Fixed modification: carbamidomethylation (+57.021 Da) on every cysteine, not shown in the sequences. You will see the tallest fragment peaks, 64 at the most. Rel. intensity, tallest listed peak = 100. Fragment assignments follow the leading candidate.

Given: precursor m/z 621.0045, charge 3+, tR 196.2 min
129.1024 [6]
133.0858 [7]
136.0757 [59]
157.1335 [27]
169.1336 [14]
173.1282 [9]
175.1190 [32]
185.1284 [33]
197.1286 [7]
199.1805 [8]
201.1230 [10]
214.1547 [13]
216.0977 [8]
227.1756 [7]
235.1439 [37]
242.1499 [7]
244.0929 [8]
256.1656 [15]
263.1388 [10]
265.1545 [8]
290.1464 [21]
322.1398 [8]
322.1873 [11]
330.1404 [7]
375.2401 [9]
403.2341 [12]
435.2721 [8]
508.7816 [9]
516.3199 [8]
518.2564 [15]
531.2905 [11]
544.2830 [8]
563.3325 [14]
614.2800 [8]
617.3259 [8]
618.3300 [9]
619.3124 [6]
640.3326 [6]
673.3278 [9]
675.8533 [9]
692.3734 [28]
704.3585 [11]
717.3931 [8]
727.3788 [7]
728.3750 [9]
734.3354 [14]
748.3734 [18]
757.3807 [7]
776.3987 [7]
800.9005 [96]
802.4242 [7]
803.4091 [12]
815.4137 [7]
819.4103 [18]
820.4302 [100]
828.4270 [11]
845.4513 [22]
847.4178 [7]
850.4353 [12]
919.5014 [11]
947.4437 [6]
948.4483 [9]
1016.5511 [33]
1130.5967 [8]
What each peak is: 157.1335 is a2; 169.1336 is int. PV-CO; 173.1282 is int. LS-CO; 175.1190 is y1; 185.1284 is b2; 197.1286 is int. PV; 201.1230 is int. LS; 214.1547 is int. QL-CO; 216.0977 is int. SQ; 242.1499 is int. QL; 256.1656 is b3; 322.1873 is y2; 330.1404 is int. SQN; 375.2401 is a4; 403.2341 is b4; 435.2721 is y3; 508.7816 is y8++; 516.3199 is b5; 563.3325 is y4; 692.3734 is y5; 802.4242 is y6-H2O; 820.4302 is y6; 828.4270 is b8-NH3; 845.4513 is b8; 919.5014 is y7; 1016.5511 is y8; 1130.5967 is y9
Ranking:
1. LAAFLSQNPVQEQLFR, 0.99
Mass error: +1.2 ppm
Matched intensity: 48%
Bonds covered: 13 of 15
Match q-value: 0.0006
Precursor neutral mass: 1859.992 Da
Order not fixed by the main ion series: L1-A2, S6-Q7

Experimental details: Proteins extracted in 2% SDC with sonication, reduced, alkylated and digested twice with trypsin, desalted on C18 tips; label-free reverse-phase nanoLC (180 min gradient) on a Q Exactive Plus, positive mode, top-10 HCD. The sample: organism: Synechococcus; treatment: cyanophage infection. Proteolytic enzyme: trypsin. Fragmentation | HCD.